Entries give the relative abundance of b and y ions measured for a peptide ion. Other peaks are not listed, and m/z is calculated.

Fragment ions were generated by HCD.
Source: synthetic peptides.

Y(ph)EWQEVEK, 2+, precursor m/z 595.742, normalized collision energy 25
* 147.11 <120> = y1
* 276.16 <160> = y2
* 373.08 <500> = b2
* 375.22 <120> = y3
* 409.71 <70> = y6++
* 504.27 <250> = y4
* 559.16 <190> = b3
* 632.33 <360> = y5
* 687.22 <60> = b4
* 816.26 <70> = b5
* 818.40 <999> = y6
* 915.33 <50> = b6
* 947.45 <90> = y7
* 1044.37 <40> = b7

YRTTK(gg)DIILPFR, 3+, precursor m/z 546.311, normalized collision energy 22
* 175.12 <20> = y1
* 210.12 <40> = y3++
* 266.67 <50> = y4++
* 320.17 <30> = b2
* 323.21 <50> = y5++
* 379.75 <60> = y6++
* 382.71 <100> = b5++
* 419.24 <749> = y3
* 440.22 <220> = b6++
* 496.76 <949> = b7++
* 522.27 <60> = b4
* 532.32 <839> = y4
* 553.30 <789> = b8++
* 558.33 <20> = y8++
* 609.85 <500> = b9++
* 645.41 <999> = y5
* 758.49 <90> = y6
* 764.40 <60> = b5
* 873.52 <110> = y7
* 879.43 <180> = b6
* 992.52 <140> = b7
* 1105.60 <80> = b8
* 1218.68 <20> = b9

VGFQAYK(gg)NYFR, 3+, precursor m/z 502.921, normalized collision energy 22
* 157.10 <80> = b2
* 175.12 <30> = y1
* 304.17 <30> = b3
* 322.19 <130> = y2
* 421.22 <140> = y5++
* 432.22 <60> = b4
* 454.73 <30> = b7++
* 485.25 <130> = y3
* 502.75 <180> = y6++
* 503.26 <999> = b5
* 511.76 <20> = b8++
* 538.27 <160> = y7++
* 593.29 <60> = b9++
* 599.29 <260> = y4
* 602.30 <120> = y8++
* 666.32 <80> = b6
* 675.83 <310> = y9++
* 704.34 <749> = y10++
* 841.43 <70> = y5
* 1004.49 <50> = y6
* 1075.53 <70> = y7

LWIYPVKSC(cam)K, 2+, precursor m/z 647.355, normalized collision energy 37
* 147.11 <50> = y1
* 300.17 <999> = b2
* 307.14 <150> = y2
* 359.70 <70> = y6++
* 394.18 <280> = y3
* 413.25 <70> = b3
* 441.23 <40> = y7++
* 522.27 <270> = y4
* 621.34 <60> = y5
* 718.39 <559> = y6
* 881.45 <240> = y7
* 994.54 <110> = y8

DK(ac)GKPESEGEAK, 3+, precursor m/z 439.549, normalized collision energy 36
* 147.11 <999> = y1
* 218.15 <689> = y2
* 286.14 <549> = b2
* 343.16 <150> = b3
* 404.21 <480> = y4
* 423.70 <390> = y8++
* 471.26 <50> = b4
* 533.26 <190> = y5
* 620.29 <599> = y6
* 749.33 <250> = y7
* 846.38 <939> = y8

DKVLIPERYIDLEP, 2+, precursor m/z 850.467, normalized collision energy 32
* 116.07 <420> = y1
* 244.13 <440> = b2
* 343.20 <440> = b3
* 456.28 <519> = b4
* 569.37 <360> = b5
* 614.36 <30> = b10++
* 671.87 <120> = b11++
* 728.41 <40> = b12++
* 792.94 <120> = b13++
* 905.47 <50> = y7
* 1034.52 <40> = y8
* 1131.57 <999> = y9
* 1227.71 <40> = b10
* 1244.65 <210> = y10
* 1342.74 <130> = b11
* 1357.74 <200> = y11
* 1455.82 <40> = b12
* 1456.80 <70> = y12
* 1584.86 <40> = b13